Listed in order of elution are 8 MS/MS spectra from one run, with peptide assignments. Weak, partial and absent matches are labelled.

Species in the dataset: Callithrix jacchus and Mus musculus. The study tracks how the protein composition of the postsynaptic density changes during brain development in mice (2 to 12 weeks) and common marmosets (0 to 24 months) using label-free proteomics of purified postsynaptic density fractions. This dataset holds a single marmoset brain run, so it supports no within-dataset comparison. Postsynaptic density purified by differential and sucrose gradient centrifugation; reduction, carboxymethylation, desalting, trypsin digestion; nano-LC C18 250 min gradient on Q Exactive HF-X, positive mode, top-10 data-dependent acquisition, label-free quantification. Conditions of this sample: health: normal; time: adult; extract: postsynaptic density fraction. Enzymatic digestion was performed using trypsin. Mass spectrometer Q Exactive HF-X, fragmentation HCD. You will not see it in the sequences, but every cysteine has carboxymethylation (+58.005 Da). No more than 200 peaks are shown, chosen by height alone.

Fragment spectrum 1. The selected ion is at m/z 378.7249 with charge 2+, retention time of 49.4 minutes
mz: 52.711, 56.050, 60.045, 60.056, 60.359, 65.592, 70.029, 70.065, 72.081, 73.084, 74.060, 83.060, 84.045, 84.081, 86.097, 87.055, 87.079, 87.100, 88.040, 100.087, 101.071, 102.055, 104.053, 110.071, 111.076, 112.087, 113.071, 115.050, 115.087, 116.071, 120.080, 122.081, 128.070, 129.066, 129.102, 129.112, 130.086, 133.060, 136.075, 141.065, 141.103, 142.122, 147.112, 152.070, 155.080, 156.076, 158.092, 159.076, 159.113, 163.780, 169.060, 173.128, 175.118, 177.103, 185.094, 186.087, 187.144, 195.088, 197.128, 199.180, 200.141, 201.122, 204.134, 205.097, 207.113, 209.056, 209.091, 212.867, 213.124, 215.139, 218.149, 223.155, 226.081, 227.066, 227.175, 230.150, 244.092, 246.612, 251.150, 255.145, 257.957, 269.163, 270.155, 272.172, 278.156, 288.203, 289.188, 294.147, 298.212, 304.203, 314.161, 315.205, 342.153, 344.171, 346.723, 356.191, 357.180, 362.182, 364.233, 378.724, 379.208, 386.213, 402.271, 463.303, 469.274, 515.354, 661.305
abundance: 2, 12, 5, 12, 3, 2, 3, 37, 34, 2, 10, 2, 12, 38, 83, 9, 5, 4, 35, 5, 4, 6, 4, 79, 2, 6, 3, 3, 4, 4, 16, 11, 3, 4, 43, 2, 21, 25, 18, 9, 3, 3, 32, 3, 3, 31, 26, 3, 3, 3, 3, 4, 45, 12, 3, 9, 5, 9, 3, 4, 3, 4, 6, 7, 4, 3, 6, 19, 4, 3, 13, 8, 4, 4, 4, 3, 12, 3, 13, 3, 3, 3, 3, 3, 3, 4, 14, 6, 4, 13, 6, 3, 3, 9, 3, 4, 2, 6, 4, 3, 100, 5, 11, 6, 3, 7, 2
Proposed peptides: not identified
Measured neutral mass: 755.435 Da

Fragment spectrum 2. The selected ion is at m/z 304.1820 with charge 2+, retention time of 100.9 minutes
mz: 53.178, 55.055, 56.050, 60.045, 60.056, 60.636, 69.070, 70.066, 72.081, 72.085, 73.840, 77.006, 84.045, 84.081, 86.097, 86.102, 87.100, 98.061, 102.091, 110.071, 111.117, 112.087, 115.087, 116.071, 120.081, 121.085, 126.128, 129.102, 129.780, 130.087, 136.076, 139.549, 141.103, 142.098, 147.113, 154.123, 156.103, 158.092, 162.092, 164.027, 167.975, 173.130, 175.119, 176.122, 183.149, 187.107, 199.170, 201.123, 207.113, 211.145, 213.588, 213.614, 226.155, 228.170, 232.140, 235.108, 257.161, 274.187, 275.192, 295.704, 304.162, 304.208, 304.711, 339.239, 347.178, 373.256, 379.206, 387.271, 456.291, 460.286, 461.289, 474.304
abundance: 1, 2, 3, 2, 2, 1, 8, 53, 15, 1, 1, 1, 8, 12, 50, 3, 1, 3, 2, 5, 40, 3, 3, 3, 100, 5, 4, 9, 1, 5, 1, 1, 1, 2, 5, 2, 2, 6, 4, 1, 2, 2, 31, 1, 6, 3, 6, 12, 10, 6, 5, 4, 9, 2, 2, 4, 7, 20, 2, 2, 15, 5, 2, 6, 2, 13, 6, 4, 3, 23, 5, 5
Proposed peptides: none found
Measured neutral mass: 606.349 Da

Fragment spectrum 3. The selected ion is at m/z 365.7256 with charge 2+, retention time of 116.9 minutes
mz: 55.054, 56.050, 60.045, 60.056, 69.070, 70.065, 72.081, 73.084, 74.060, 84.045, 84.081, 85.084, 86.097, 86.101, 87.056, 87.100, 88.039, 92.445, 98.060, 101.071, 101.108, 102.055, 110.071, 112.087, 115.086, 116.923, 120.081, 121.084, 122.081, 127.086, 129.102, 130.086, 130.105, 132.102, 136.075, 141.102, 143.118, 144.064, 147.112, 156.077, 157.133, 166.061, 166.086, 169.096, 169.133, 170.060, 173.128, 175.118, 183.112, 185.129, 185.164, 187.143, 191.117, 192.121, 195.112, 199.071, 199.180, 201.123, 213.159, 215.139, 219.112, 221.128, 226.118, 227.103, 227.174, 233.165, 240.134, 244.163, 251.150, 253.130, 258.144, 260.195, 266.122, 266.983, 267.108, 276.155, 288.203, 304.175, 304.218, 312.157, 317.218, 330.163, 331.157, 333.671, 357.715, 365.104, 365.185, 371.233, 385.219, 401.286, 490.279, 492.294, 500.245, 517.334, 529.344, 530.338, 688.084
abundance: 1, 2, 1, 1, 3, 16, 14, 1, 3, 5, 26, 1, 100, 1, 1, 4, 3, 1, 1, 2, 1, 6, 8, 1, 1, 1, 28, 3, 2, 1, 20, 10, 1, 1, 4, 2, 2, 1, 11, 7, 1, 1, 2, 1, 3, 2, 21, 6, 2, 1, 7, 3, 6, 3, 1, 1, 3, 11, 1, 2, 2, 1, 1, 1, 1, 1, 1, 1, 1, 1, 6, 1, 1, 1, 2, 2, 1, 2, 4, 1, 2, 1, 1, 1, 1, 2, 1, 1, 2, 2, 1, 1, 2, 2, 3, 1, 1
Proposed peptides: unknown
Measured neutral mass: 729.437 Da

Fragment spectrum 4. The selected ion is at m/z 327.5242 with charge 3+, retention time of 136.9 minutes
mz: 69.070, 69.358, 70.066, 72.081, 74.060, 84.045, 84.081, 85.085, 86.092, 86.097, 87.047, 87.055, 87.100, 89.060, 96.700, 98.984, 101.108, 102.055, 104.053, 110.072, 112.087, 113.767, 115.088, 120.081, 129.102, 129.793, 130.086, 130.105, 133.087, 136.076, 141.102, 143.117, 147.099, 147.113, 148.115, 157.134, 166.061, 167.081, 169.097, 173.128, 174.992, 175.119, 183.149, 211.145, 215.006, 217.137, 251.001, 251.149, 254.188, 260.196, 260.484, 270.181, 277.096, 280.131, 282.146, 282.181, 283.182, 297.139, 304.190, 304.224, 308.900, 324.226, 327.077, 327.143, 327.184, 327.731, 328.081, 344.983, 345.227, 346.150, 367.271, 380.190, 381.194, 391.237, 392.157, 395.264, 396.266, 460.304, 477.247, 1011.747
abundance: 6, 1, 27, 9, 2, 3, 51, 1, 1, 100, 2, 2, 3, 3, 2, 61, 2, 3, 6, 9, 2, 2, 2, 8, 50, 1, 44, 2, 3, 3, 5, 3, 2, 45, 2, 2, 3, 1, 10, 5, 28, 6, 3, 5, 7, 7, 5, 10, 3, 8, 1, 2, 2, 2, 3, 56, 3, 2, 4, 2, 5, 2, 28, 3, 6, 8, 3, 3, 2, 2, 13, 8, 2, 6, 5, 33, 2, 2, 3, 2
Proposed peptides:
- IHEPIMLK - more likely than not
Measured neutral mass: 979.551 Da
Fragment annotation: immonium P at 70.066, y1++ at 74.060, immonium E-H2O at 84.045, immonium K-NH3 at 84.081, immonium K-NH3 iso1 at 85.085, immonium L/I at 86.097, immonium L/I iso1 at 87.100, immonium K at 101.108, immonium E at 102.055, immonium M at 104.053, immonium H at 110.072, y1-H2O+ at 129.102, y1-NH3+ at 130.086, y1-H2O+ iso1 at 130.105, y1+ at 147.113, y1+ iso1 at 148.115, b2+ at 251.149, y2+ at 260.196, b3+ at 380.190, b3+ iso1 at 381.194, y3+ at 391.237, b4+ at 477.247

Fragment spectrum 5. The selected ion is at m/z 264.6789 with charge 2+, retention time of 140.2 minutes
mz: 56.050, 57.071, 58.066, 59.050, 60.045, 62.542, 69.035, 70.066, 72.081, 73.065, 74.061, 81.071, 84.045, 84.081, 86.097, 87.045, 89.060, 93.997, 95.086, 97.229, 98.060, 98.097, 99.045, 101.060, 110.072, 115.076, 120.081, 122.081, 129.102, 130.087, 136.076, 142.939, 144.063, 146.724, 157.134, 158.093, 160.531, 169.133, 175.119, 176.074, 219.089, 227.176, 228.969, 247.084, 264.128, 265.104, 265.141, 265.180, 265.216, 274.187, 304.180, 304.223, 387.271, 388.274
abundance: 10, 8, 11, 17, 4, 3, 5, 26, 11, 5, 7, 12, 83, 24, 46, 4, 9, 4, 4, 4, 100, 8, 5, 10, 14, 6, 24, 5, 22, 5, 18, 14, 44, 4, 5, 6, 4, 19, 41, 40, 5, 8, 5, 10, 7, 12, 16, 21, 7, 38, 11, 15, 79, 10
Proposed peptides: not identified
Measured neutral mass: 527.343 Da

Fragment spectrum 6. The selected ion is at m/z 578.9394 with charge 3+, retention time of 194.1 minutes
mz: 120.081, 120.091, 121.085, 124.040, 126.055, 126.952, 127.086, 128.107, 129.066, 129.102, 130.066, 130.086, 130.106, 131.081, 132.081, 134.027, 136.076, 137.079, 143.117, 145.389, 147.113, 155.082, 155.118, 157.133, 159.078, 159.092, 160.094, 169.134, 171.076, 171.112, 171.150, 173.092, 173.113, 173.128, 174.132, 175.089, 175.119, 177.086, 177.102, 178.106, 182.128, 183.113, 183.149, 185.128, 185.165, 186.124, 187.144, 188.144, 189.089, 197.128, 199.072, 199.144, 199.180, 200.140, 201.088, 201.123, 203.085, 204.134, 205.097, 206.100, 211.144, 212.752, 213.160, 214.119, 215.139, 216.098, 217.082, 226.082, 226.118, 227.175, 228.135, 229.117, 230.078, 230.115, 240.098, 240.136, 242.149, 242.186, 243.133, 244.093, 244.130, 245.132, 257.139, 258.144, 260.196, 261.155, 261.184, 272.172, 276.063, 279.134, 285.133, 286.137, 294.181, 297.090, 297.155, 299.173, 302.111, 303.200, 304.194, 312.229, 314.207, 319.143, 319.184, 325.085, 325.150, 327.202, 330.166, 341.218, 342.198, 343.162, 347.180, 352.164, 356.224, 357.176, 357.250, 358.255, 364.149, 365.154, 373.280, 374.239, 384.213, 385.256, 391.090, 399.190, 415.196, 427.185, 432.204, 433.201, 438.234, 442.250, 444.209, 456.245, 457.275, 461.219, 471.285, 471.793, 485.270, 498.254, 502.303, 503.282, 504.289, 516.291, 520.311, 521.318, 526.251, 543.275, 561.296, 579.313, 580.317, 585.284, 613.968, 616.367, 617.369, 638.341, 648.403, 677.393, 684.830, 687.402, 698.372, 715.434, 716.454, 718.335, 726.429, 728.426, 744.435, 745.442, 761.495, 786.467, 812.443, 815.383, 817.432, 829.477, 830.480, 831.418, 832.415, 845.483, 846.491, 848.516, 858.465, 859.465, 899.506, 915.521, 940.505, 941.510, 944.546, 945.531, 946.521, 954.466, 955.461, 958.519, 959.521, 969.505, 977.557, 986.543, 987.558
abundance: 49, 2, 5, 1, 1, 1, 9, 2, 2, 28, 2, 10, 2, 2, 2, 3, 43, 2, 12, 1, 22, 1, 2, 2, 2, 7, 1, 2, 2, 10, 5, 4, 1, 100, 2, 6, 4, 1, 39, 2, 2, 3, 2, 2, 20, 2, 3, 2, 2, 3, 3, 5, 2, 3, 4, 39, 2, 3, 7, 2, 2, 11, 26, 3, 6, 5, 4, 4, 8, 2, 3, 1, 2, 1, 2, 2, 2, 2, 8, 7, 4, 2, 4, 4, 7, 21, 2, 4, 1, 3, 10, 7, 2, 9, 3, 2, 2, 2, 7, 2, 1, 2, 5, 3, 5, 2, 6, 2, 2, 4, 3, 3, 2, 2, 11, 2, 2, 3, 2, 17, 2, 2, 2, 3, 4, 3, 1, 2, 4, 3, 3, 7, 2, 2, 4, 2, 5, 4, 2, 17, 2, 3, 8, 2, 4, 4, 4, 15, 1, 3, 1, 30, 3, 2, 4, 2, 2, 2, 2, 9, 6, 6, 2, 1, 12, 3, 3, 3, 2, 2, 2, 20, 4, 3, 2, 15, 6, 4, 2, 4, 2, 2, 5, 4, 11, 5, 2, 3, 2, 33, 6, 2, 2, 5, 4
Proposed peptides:
- GFYCNDESIKYPLK - highly likely
Mods: only the fixed ones
Theoretical neutral mass: 1733.7971 Da
Share of listed intensity explained: 24%
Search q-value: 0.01
Measured neutral mass: 1733.796 Da
Fragment annotation: immonium F at 120.081, immonium F iso1 at 121.085, y1-H2O+ at 129.102, y1-NH3+ at 130.086, y1-H2O+ iso1 at 130.106, immonium Y at 136.076, immonium Y iso1 at 137.079, y1+ at 147.113, a2+ at 177.102, a2+ iso1 at 178.106, b2+ at 205.097, b2+ iso1 at 206.100, y2-H2O+ at 242.186, y2+ at 260.196, y3+ at 357.250, y3+ iso1 at 358.255, internal CND at 391.090, y4-H2O+ at 502.303, y4-NH3+ at 503.282, y4-NH3+ iso1 at 504.289, y4+ at 520.311, y4+ iso1 at 521.318, y5+ at 648.403, y6+ at 761.495, y7+ at 848.516, y8+ at 977.557
Likely co-fragmented peptide: SLENVLEINK (2+, m/z 579.82): b2+ at 201.123, y2+ at 261.155, b3+ at 330.166, y3+ at 374.239, b4+ at 444.209, b5+ at 543.275, y5+ at 616.367, y6+ at 715.434, y7+ at 829.477, y8+ at 958.519

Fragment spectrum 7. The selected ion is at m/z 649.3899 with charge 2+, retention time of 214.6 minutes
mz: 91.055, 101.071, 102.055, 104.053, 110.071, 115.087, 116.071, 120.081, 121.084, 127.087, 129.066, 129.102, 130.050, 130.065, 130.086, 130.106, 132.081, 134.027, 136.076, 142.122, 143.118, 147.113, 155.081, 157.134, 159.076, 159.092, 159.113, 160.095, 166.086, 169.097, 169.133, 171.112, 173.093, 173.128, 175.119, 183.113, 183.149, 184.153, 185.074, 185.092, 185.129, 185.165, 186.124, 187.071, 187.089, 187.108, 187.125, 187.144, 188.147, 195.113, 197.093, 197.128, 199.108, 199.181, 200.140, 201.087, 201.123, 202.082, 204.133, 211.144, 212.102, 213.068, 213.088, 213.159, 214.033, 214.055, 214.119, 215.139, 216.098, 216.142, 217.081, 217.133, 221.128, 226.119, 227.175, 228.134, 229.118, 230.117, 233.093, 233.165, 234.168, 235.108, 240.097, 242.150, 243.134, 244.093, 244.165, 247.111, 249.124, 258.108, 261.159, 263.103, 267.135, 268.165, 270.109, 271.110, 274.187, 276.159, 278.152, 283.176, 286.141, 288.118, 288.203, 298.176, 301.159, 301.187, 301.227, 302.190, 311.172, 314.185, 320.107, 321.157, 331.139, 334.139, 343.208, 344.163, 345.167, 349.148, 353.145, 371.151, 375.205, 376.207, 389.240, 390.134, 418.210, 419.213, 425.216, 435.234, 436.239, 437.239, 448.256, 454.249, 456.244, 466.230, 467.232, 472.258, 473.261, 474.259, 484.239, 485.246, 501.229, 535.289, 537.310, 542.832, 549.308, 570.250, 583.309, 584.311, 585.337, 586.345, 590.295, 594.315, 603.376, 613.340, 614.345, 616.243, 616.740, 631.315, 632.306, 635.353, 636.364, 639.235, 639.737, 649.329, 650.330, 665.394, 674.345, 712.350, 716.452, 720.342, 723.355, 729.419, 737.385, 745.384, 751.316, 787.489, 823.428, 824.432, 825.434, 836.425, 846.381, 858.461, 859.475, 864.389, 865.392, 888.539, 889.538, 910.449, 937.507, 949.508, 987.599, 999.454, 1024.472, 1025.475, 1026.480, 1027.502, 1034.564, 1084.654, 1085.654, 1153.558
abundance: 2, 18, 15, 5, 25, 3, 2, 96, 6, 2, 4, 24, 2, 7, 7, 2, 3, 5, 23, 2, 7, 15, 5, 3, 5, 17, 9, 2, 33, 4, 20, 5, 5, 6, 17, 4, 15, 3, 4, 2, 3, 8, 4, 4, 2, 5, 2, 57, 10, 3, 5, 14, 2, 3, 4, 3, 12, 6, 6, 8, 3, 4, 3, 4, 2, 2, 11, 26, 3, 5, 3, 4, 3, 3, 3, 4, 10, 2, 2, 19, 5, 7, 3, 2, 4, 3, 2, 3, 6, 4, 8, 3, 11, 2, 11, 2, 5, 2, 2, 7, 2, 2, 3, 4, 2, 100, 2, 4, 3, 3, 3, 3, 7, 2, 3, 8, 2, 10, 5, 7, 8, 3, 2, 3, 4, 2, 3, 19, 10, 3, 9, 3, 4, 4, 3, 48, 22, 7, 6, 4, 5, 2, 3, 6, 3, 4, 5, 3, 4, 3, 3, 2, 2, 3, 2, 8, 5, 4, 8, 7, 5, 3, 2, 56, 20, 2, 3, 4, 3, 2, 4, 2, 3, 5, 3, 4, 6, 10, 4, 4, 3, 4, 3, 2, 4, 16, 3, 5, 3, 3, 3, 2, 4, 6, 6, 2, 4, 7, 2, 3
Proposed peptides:
- VNPVTALTLLEK - about even
Measured neutral mass: 1296.765 Da
Fragment annotation: immonium E at 102.055, y1-H2O+ at 129.102, y1-NH3+ at 130.086, y1+ at 147.113, a2+ at 186.124, b2-NH3+ at 197.093, b2+ at 214.119, y2+ at 276.159, a3+ at 283.176, b3+ at 311.172, y3+ at 389.240, y10++ at 542.832, y5+ at 603.376, y6+ at 716.452, y7+ at 787.489, y8+ at 888.539, y8+ iso1 at 889.538, y9+ at 987.599, y10+ at 1084.654, y10+ iso1 at 1085.654

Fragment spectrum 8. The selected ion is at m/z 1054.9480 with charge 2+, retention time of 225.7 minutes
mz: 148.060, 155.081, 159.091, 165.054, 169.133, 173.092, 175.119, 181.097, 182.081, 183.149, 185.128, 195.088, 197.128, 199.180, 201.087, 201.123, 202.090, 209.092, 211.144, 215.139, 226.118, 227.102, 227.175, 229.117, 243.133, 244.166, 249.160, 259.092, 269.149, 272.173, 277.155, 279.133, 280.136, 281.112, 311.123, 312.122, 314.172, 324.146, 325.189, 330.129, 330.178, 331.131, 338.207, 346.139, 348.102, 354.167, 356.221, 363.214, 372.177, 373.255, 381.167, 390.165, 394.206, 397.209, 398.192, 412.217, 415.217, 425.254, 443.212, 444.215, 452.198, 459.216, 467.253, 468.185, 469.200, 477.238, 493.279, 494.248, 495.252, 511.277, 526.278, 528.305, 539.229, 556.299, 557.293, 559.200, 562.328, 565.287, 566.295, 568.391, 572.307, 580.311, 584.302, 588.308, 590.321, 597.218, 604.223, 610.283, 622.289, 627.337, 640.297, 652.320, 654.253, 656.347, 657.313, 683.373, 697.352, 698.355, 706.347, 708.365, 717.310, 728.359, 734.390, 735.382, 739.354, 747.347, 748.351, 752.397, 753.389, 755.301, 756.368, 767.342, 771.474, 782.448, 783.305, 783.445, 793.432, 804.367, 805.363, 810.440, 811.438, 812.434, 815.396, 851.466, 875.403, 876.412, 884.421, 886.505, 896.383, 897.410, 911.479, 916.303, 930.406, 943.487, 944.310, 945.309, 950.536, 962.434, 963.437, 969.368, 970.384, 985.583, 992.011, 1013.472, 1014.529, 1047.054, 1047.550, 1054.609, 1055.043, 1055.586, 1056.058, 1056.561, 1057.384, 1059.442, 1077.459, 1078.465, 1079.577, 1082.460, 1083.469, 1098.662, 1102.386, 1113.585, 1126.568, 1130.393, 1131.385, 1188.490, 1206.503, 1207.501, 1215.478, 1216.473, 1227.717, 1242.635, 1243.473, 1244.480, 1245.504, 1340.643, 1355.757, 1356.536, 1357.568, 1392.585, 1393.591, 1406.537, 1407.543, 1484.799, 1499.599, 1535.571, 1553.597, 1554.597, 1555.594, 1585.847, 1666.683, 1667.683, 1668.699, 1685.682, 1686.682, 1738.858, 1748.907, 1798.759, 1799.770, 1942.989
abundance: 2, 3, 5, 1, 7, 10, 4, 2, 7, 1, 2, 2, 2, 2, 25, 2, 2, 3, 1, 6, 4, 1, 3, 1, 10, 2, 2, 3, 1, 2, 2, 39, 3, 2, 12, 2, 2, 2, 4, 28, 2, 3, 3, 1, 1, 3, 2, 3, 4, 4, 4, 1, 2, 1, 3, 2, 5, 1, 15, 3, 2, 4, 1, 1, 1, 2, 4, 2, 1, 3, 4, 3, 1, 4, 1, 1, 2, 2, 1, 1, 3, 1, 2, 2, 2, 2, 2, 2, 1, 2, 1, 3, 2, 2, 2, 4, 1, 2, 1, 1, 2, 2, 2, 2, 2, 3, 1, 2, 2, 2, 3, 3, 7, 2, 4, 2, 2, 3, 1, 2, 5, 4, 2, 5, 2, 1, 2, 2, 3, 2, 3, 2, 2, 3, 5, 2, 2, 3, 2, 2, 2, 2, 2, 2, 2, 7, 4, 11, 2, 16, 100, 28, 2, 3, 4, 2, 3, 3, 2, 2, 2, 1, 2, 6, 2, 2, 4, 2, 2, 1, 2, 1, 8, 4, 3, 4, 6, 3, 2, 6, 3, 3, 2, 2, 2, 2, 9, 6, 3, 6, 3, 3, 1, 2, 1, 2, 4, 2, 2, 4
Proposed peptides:
- AEELLCWEDSAGHWLYE - almost certain
Mods: only the fixed ones
Theoretical neutral mass: 2107.8833 Da
Share of listed intensity explained: 27%
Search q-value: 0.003
Protein match: Nucleoside diphosphate kinase (NME3, F7FUB6)
Measured neutral mass: 2107.881 Da
Fragment annotation: y1+ at 148.060, immonium W at 159.091, a2+ at 173.092, b2+ at 201.087, b2+ iso1 at 202.090, y2+ at 311.123, b3-H2O+ at 312.122, b3+ at 330.129, b3+ iso1 at 331.131, internal EEL-H2O at 354.167, internal EEL at 372.177, internal GHW at 381.167, a4+ at 415.217, b4+ at 443.212, b4+ iso1 at 444.215, internal GHWL at 494.248, internal GHWL iso1 at 495.252, a5+ at 528.305, y9++ at 539.229, b5+ at 556.299, y4+ at 610.283, b6+ at 717.310, y5+ at 747.347, y5+ iso1 at 748.351, y6+ at 804.367, y6+ iso1 at 805.363, y7+ at 875.403, y7+ iso1 at 876.412, y8+ at 962.434, y8+ iso1 at 963.437, y9-H2O+ at 1059.442, y9+ at 1077.459, y9+ iso1 at 1078.465, y10-H2O+ at 1188.490, y10+ at 1206.503, y10+ iso1 at 1207.501, y11+ at 1392.585, y11+ iso1 at 1393.591, b13+ at 1499.599, y12+ at 1553.597, y12+ iso1 at 1554.597, y12+ iso2 at 1555.594, y13+ at 1666.683, y13+ iso1 at 1667.683, y13+ iso2 at 1668.699, b14+ at 1685.682, b14+ iso1 at 1686.682, b15+ at 1798.759, b15+ iso1 at 1799.770